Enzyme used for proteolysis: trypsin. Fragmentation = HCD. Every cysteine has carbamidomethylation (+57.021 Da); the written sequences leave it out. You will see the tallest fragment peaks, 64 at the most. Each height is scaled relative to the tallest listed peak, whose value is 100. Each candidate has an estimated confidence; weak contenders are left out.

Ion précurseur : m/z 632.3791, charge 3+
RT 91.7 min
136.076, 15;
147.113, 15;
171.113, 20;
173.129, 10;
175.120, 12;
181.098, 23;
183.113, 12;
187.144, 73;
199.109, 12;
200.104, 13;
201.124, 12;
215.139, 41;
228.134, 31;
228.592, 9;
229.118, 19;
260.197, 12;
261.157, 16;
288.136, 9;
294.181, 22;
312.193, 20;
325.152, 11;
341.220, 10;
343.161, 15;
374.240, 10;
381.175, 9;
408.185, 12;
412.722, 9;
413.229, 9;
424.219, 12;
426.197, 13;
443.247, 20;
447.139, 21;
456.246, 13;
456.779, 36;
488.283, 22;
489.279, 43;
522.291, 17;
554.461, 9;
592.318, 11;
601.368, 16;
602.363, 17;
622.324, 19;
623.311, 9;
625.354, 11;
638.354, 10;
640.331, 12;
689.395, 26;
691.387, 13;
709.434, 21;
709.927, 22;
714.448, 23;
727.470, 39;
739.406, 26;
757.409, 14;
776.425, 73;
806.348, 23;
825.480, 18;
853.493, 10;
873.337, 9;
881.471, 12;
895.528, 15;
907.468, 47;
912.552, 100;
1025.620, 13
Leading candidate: TLVELNSIIPTLLNLNK (high)
Modifications: none
Error: +0.8 ppm
Share of listed intensity explained: 38%
Cleavages seen: 10 of 16
Residues the ladder does not order: T1-L2, V3-E4, L5-S7, P10-T11
Fragment ions: 147.113 is y1; 187.144 is a2; 215.139 is b2; 261.157 is y2; 294.181 is int. IPT-H2O; 312.193 is int. IPT; 341.220 is int. LLN; 374.240 is y3; 443.247 is b4; 456.246 is int. VELN; 456.779 is y8 2+; 488.283 is y4; 601.368 is y5; 714.448 is y6; 739.406 is b7-H2O; 757.409 is b7; 895.528 is y8-NH3; 912.552 is y8